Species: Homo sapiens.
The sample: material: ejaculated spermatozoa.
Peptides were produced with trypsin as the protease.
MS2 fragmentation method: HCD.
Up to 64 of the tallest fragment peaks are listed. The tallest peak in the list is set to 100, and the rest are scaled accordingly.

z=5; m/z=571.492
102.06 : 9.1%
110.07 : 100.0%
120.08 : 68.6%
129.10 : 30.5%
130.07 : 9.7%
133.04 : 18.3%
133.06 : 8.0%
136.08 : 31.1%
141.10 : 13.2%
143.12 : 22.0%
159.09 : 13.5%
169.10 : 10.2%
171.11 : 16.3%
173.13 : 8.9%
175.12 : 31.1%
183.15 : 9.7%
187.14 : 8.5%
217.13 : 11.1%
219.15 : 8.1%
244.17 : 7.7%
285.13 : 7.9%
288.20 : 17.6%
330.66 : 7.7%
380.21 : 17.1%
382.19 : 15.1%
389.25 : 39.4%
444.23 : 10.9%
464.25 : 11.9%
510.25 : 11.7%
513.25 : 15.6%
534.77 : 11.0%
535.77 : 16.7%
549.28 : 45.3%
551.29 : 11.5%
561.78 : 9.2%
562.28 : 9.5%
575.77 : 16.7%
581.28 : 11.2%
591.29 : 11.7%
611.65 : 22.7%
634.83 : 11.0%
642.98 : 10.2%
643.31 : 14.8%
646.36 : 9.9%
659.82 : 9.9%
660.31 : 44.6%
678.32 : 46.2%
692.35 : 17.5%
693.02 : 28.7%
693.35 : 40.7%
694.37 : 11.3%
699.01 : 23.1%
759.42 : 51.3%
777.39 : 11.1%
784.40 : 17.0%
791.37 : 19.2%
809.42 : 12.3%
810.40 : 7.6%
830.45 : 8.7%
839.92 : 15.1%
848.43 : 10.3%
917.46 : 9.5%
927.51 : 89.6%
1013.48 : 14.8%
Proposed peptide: KWEFSVPFHQALN(+0.98)GFHPAPLC(+57.02)TIR, confident, 99%
Mods: deamidation on N13 and carbamidomethylation on C21
Elemental formula: C134H193N35O33S
Share of listed intensity explained: 71%
Bonds covered: 16 of 23
Protein: Damage-control phosphatase ARMT1 (ARMT1, Q9H993)
Protein's organism: Homo sapiens
Precursor neutral mass: 2852.424 Da
Fragment ions:
175.12,y1 +R
288.20,y2 +I
389.25,y3 +T
549.28,y4 +C(+57.02)
759.42,y6 +PL
380.21,y6(2+)
830.45,y7 +A
927.51,y8 +P
464.25,y8(2+)
634.83,y11(2+) +GFH
692.35,y12(2+) +N(+0.98)
784.40,y14(2+) +AL
848.43,y15(2+) +Q
611.65,y16(3+) +H
693.02,y18(3+) +PF
444.23,b3 +KWE
591.29,b4 +F
678.32,b5 +S
777.39,b6 +V
642.98,b16(3+)
699.01,b18(3+) +PA
839.92,y15-17(2+)
660.31,b5-18
330.66,b5-18(2+)
141.10,int PA-28
169.10,int PA
285.13,int FH
382.19,int PFH
581.28,int PFHQA
694.37,int PFHQAL
102.06,imm(E)
110.07,imm(H)
120.08,imm(F)
133.04,imm(C(cam))
159.09,imm(W)
693.35,y18(3+)+i